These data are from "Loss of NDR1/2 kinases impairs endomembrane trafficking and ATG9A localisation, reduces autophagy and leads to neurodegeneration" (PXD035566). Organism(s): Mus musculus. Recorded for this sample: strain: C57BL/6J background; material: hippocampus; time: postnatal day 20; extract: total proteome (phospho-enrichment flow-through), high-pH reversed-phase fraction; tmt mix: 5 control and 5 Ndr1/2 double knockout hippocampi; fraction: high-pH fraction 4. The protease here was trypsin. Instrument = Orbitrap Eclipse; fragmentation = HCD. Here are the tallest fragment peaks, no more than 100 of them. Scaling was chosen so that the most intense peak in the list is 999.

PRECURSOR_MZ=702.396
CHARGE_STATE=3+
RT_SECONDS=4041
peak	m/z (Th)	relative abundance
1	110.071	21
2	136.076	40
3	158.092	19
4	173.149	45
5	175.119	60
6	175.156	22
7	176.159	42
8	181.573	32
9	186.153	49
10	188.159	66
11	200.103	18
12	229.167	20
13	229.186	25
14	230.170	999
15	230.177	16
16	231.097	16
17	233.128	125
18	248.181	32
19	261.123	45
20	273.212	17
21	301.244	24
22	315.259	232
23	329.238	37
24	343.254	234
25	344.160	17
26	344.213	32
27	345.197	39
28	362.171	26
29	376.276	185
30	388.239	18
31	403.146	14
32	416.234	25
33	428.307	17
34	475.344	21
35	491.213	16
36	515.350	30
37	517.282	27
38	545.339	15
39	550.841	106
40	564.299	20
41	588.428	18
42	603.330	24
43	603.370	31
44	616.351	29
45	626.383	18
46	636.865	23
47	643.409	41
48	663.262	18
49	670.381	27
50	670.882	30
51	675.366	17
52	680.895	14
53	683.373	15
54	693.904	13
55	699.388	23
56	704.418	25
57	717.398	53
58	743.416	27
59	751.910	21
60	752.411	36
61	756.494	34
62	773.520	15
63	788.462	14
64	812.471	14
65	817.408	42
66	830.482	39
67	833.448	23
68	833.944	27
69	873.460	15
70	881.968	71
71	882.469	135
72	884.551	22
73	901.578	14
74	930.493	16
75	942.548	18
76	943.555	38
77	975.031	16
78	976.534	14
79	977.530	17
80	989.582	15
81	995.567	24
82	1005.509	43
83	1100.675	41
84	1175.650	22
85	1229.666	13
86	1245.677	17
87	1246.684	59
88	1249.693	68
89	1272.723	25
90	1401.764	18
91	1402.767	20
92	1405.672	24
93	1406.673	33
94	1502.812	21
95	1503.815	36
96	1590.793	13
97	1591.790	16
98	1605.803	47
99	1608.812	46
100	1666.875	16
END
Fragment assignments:
230.170 → intact tag
343.254 → b1
315.259 → a1
376.276 → y1
882.469 → y13++ M+1
550.841 → y7++
881.968 → y13++
1005.509 → b7
643.409 → y3-NH3
1100.675 → y7
136.076 → imm(Y)
752.411 → y11++ M+1
1503.815 → y11 M+1
756.494 → y4-NH3
603.370 → b3
515.350 → y2-NH3
362.171 → int. PYT
1272.723 → y9
704.418 → b4
636.865 → y9++
884.551 → y5-NH3
1502.812 → y11
751.910 → y11++
1402.767 → y10 M+1
1401.764 → y10
663.262 → int. PYTEGD
344.160 → int. PYT-H2O
491.213 → int. PYTE
773.520 → y4
873.460 → y13-NH3++
901.578 → y5
403.146 → int. TEGD
Best candidate: [+229.1629]-LPYTEGDAQQLQRK[+229.1629], firm
PTMs: a TMT 6/10/11-plex tag on the N-terminus and a TMT 6/10/11-plex tag on K14
Formula: C87[13C]8H155N23[15N]2O28
Explained intensity: 57%
Bonds covered: 8 of 13
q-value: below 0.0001
Protein match: Rap1 GTPase-activating protein 1 (Rap1gap, A2ALS5)
Residues whose order the peaks leave open: P2-Y3, G6-D7, A8-Q9, L11-R13